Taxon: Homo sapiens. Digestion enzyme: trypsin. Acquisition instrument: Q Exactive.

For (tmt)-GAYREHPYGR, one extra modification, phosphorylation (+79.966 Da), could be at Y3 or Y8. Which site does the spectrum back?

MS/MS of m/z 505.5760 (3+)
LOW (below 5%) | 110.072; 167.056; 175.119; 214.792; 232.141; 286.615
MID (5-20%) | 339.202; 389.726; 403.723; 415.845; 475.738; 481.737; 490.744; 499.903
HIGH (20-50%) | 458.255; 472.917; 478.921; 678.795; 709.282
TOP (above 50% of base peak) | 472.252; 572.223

The assignment to Y8 agrees with b6^2+ at 472.252, y4 at 572.223 and y5 at 709.282, while the assignment to Y3 does not. The site is Y8, and the peptide is written (tmt)-GAYREHPY(ph)GR.

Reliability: secure, 99%
Matched peaks:
110.072: imm. H
175.119: y1
232.141: y2
286.615: y4^2+
339.202: b4^2+
403.723: b5^2+
472.252: b6^2+
472.917: p-H3PO4^3+
499.903: p-NH3^3+
572.223: y4
709.282: y5